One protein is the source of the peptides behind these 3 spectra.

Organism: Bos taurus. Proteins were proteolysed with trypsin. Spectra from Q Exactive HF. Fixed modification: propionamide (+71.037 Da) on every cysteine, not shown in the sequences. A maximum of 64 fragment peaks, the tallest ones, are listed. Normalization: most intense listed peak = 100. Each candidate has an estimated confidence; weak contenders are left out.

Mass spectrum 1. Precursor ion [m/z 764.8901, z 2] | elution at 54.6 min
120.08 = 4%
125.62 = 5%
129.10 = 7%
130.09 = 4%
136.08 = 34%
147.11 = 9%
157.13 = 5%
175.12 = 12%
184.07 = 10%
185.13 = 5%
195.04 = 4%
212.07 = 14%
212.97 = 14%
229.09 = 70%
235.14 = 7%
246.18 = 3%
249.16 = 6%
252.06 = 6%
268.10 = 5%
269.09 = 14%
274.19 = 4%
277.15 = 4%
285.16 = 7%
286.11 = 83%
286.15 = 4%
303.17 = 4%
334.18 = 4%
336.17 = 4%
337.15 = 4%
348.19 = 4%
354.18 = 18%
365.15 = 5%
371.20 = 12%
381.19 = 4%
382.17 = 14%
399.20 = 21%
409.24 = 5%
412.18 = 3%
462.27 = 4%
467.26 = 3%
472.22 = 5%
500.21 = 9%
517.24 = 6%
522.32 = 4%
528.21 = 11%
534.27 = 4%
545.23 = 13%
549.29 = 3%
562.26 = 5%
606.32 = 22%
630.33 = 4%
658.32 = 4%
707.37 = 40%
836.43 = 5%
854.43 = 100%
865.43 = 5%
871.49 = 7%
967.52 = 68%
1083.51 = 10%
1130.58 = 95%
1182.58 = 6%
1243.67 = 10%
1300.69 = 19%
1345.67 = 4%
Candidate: NNGLYIFTGSSTVR - 99%
Fragment annotation: 175.12 is y_1+; 274.19 is y_2+; 462.27 is y_4+; 549.29 is y_5+; 606.32 is y_6+; 707.37 is y_7+; 854.43 is y_8+; 967.52 is y_9+; 1130.58 is y_10+; 1243.67 is y_11+; 1300.69 is y_12+; 229.09 is b_2+; 286.11 is b_3+; 399.20 is b_4+; 562.26 is b_5+; 836.43 is y_8-H2O+; 212.07 is b_2-NH3+; 268.10 is b_3-H2O+; 269.09 is b_3-NH3+; 381.19 is b_4-H2O+; 382.17 is b_4-NH3+; 545.23 is b_5-NH3+; 658.32 is b_6-NH3+; 371.20 is a_4+; 534.27 is a_5+; 249.16 is int. LY-CO; 277.15 is int. LY; 285.16 is int. NGL; 334.18 is int. GLY; 120.08 is F immonium; 136.08 is Y immonium

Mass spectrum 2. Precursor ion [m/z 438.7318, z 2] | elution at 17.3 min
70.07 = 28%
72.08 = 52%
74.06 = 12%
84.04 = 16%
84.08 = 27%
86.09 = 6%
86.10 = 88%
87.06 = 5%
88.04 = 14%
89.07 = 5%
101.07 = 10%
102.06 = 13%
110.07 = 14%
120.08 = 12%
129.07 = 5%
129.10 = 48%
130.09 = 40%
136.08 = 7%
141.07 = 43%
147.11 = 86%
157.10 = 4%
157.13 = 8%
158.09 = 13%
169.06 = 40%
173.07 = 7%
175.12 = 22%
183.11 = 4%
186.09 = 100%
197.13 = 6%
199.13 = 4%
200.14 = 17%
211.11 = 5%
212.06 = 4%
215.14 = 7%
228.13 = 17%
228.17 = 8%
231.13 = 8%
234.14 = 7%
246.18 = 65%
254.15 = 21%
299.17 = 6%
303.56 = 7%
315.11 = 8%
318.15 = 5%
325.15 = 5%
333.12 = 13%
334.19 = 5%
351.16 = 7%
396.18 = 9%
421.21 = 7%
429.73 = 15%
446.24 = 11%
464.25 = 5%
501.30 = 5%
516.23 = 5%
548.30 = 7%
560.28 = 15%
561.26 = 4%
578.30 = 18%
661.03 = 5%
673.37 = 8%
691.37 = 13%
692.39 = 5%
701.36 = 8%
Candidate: ANINW(diox)VK - 90%
Fragment annotation: 147.11 is y_1+; 246.18 is y_2+; 464.25 is y_3+; 578.30 is y_4+; 691.37 is y_5+; 186.09 is b_2+; 299.17 is b_3+; 129.10 is y_1-H2O+; 130.09 is y_1-NH3+; 228.17 is y_2-H2O+; 446.24 is y_3-H2O+; 561.26 is y_4-NH3+; 169.06 is b_2-NH3+; 396.18 is b_4-NH3+; 158.09 is a_2+; 429.73 is precursor-H2O++; 200.14 is int. NI-CO; 228.13 is int. NI; 318.15 is int. W(diox)V; 333.12 is int. NW(diox); 72.08 is V immonium; 84.08 is K-NH3 immonium; 86.10 is L/I immonium; 87.06 is N immonium

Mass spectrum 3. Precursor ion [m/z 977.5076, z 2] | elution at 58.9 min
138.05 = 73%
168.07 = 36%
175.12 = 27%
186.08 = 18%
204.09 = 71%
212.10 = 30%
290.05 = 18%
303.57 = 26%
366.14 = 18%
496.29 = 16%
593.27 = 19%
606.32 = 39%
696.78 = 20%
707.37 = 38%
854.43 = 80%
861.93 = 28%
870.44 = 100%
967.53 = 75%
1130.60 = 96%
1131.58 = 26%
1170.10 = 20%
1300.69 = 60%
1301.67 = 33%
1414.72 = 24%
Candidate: LTPNNNGLYIFTGSSTVR - 99%
Fragment annotation: 175.12 is y_1+; 606.32 is y_6+; 707.37 is y_7+; 854.43 is y_8+; 967.53 is y_9+; 1130.60 is y_10+; 1300.69 is y_12+; 1414.72 is y_13+; 870.44 is y_16++; 861.93 is y_16-NH3++; 212.10 is int. PN

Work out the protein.
Aminopeptidase N (ANPEP, P79098).

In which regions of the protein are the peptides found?
LTPNNNGLYIFTGSSTVR (90-107), NNGLYIFTGSSTVR (94-107), ANINWVK (945-951).

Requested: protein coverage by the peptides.
25 of 965 residues, which is 3%.